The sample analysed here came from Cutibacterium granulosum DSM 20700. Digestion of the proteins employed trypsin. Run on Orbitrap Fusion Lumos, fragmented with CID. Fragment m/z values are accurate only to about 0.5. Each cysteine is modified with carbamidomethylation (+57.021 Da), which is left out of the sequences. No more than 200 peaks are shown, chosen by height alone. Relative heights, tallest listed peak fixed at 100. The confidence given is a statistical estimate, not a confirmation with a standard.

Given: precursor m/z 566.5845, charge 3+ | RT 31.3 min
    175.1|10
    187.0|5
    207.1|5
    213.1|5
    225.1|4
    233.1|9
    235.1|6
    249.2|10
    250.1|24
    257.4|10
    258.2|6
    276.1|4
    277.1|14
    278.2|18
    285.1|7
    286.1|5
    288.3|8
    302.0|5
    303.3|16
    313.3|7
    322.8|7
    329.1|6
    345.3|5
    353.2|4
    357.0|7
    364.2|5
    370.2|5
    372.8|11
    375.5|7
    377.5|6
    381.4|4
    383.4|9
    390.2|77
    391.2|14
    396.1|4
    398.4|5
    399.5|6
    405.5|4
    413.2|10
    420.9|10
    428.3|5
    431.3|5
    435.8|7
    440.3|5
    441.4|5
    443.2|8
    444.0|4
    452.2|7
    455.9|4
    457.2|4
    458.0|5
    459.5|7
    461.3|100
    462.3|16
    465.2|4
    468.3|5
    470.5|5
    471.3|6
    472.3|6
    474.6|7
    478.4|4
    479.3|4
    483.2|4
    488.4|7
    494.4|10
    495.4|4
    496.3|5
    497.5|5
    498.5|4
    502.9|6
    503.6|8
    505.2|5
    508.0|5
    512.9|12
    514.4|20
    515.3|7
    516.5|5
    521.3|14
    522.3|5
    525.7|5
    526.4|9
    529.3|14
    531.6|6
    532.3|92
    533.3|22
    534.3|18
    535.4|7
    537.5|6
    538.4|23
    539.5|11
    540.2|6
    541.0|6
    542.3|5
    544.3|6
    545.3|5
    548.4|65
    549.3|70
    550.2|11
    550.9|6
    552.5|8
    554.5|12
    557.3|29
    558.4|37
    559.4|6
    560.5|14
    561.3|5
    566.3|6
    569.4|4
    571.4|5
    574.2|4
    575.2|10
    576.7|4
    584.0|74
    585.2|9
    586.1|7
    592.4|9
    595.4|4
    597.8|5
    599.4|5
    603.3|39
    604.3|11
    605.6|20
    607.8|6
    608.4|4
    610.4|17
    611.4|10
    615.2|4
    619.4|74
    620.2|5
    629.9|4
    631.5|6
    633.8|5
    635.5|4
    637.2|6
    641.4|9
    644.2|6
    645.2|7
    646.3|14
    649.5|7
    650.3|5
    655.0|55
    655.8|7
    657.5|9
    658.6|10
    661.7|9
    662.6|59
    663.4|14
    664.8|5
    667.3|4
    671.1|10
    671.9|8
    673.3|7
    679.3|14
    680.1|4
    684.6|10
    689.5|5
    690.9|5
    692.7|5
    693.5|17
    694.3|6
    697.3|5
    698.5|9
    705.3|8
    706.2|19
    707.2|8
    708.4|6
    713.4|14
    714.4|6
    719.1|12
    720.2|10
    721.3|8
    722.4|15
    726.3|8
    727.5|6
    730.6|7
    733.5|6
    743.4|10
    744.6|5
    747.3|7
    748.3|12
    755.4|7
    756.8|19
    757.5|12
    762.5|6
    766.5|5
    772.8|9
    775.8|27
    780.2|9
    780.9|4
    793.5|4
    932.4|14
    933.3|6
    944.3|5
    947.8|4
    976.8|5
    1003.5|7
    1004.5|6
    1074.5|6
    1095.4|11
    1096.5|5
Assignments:
- 175.1: y1
- 303.3: y2
- 390.2: y3
- 461.3: y4
- 532.3: y5
- 603.3: y6
- 544.3: b4
- 932.4: b8
- 1095.4: b9
- 548.4: b9^2
- 584.0: b10^2
- 619.4: b11^2
- 655.0: b12^2
- 698.5: b13^2
- 391.2: y3 iso1
- 462.3: y4 iso1
- 533.3: y5 iso1
- 604.3: y6 iso1
- 933.3: b8 iso1
- 1096.5: b9 iso1
What it could be:
- YGWHDSDAYAAASQR	0.99
Modifications: none | Theoretical neutral mass: 1696.7230 Da | Error: +5.1 ppm | Bonds covered: 8 of 14 | Neutral mass: 1696.732 Da